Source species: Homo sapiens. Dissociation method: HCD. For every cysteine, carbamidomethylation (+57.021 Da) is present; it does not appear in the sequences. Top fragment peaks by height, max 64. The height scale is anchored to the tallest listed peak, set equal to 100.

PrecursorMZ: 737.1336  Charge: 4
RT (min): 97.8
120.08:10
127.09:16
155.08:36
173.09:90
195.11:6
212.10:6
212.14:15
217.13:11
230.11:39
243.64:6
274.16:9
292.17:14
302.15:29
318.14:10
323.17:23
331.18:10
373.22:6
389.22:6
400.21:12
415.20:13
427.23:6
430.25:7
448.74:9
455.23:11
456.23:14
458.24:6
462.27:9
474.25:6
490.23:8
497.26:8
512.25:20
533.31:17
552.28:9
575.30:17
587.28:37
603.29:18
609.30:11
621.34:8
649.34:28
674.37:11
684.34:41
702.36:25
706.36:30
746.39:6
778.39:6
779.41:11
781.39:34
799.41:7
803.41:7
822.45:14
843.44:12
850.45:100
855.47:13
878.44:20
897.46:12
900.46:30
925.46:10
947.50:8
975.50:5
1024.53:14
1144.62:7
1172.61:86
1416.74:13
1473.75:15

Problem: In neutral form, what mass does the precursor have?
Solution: Result 2944.505 Da; calc: (m/z − 1.00728) × 4.

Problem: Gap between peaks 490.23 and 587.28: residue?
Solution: With a residue mass of 97.05, proline (P) matches the gap of 97.05.

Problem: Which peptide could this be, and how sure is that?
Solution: GPYPPGPLAPPQPFGPGFVPPPPPPPYGPG
Certainty: high

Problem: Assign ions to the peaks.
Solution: 173.09 (y2), 230.11 (y3), 490.23 (y5), 587.28 (y6), 684.34 (y7), 781.39 (y8), 878.44 (y9), 975.50 (y10), 155.08 (b2), 318.14 (b3), 415.20 (b4), 512.25 (b5), 779.41 (b8), 850.45 (b9), 947.50 (b10), 1172.61 (b12), 1416.74 (b14), 1473.75 (b15), 212.10 (y3-H2O), 127.09 (a2), 822.45 (a9), 1144.62 (a12), 195.11 (PP internal), 292.17 (PPP internal), 302.15 (PFG internal), 323.17 (PPQ internal), 389.22 (PPPP internal), 455.23 (PYPP internal), 456.23 (PFGPG internal), 462.27 (PPGPL internal), 533.31 (PPGPLA internal), 552.28 (PPPPY internal), 603.29 (PFGPGF internal), 609.30 (PYPPGP internal), 649.34 (PPPPPY internal), 120.08 (imm F)